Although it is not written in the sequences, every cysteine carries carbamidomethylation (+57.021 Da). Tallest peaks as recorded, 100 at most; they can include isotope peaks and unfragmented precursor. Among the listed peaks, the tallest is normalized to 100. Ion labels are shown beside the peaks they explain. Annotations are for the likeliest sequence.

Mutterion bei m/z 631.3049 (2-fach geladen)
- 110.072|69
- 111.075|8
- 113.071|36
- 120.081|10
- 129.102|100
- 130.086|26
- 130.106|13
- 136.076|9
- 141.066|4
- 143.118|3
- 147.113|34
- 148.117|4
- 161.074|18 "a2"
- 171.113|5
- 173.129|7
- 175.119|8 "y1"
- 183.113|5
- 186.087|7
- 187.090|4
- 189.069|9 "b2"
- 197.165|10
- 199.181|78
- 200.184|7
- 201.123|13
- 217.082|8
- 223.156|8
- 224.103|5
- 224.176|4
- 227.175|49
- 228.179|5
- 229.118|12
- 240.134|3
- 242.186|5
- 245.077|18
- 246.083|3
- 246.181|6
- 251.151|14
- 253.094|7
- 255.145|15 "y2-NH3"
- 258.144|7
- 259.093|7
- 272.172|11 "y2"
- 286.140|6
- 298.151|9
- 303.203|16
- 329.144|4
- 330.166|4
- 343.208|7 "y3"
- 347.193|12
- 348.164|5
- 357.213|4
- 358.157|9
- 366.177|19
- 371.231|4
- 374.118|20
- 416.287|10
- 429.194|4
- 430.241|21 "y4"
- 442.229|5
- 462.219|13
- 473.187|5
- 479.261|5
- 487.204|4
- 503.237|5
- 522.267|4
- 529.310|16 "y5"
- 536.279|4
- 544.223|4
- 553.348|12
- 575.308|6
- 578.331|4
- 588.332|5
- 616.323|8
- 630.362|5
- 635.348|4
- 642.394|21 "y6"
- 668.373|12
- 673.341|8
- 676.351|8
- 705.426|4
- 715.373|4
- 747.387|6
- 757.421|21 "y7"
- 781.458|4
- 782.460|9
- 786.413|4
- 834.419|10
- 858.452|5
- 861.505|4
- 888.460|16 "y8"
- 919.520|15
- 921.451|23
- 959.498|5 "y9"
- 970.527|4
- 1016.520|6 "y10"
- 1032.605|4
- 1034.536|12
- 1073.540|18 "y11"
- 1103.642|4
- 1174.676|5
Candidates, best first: {"GMGGAMDLVSAPR": "99%"}
Formula: C51H88N16O17S2; Monoisotopic mass: 1260.5955 Da; Intensity explained: 16%; Backbone bonds with an ion: 11 of 12; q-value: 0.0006

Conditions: The study's record names Spodoptera frugiperda and Trichoplusia ni. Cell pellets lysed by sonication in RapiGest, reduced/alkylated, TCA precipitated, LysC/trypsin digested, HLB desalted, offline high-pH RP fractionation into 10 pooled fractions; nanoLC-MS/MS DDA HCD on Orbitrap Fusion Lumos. Recorded for this sample: strain: Sf21; material: cells; extract: tryptic peptides, high pH reversed-phase prefractionated; method: MaxQuant Andromeda peak list, HCD FTMS. The digestion used trypsin. Multiply charged fragments may be listed at their singly charged m/z, since the data were charge-deconvoluted.